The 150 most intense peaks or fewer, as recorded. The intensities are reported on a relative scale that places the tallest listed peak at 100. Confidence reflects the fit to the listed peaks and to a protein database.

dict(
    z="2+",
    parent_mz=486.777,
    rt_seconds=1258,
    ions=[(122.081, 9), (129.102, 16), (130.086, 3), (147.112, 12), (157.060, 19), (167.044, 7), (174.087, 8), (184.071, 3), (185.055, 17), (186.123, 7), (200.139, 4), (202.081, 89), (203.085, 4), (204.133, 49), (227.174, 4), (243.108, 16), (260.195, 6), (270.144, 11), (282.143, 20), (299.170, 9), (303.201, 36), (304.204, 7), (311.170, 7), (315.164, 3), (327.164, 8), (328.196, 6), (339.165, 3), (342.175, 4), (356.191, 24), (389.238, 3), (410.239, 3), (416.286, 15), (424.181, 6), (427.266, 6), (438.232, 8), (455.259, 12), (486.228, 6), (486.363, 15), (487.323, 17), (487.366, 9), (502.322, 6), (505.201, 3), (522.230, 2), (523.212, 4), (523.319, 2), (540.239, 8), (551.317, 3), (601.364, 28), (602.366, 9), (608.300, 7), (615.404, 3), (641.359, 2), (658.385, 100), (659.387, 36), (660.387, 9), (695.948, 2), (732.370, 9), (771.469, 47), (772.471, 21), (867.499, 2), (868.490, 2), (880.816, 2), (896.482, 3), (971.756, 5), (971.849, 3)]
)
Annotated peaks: 129.102 [y(1)-H2O], 130.086 [y(1)-NH3], 147.112 [y(1)], 174.087 [a(2)], 184.071 [b(2)-H2O], 185.055 [b(2)-NH3], 186.123 [y(2)-H2O], 202.081 [b(2)], 203.085 [b(2) 13C], 204.133 [y(2)], 243.108 [internal GNA], 299.170 [internal NAL], 303.201 [y(3)], 304.204 [y(3) 13C], 315.164 [b(3)], 356.191 [internal LGNA], 416.286 [y(4)], 540.239 [b(6)-NH3], 601.364 [y(6)], 602.366 [y(6) 13C], 641.359 [y(7)-NH3], 658.385 [y(7)], 659.387 [y(7) 13C], 660.387 [y(7) 13C2], 771.469 [y(8)], 772.471 [y(8) 13C], 868.490 [y(9)-NH3]
Putative IDs:
#1 SNLGNALVGK - 99%
PTMs: none; Molecular formula: C41H73N13O14; Monoisotopic mass: 971.5400 Da; Cleavages seen: 7 of 9; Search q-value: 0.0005; From protein: Coatomer alpha subunit (SS50377_17672, V6LG68); Residues: 660-669; Stretches of unproven order: S1-N2, N5-A6

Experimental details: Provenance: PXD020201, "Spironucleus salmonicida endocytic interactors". The sample derives from Spironucleus salmonicida. Conditions of this sample: extract: native anti-HA co-immunoprecipitation eluate. The digest was prepared with trypsin. Measured on Orbitrap Fusion Lumos.